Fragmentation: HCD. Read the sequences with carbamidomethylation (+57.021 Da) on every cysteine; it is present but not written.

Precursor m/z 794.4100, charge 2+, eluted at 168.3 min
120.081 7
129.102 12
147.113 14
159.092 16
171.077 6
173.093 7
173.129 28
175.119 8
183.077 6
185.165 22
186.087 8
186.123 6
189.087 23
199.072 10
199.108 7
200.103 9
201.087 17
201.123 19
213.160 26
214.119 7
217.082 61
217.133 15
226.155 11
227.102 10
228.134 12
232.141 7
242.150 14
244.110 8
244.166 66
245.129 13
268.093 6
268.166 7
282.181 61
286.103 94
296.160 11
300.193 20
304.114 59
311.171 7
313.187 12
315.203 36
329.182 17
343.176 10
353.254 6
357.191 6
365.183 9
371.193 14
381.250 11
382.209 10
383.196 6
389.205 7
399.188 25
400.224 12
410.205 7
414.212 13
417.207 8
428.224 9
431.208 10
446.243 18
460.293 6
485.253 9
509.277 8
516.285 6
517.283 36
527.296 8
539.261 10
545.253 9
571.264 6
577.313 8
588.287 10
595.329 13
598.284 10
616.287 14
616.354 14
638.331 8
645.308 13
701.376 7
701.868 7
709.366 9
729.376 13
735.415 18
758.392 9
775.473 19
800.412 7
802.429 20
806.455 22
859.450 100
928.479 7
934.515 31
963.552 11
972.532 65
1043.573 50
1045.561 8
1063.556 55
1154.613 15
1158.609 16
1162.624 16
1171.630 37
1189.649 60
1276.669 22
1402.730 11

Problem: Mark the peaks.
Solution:
y1 147.113
y2 244.166
y3 315.203
y4 446.243
y5 517.283
y6 616.354
y7 802.429
y8 859.450
y9 972.532
y10 1043.573
y11 1171.630
b2 217.082
b3 304.114
b5 545.253
b7 729.376
y1-H2O 129.102
y2-H2O 226.155
y11-NH3 1154.613
b2-H2O 199.072
b3-H2O 286.103
b4-H2O 399.188
b6-H2O 598.284
a2 189.087
SI-CO internal 173.129
QA internal 200.103
SI internal 201.123
IQ internal 242.150
GW internal 244.110
SIQ-H2O internal 311.171
IQA internal 313.187
SIQ internal 329.182
GWV internal 343.176
LGW internal 357.191
GWVA internal 414.212
Imm-W 159.092

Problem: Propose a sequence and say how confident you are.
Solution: SESIQALGWVAMAPK (confidence 90%)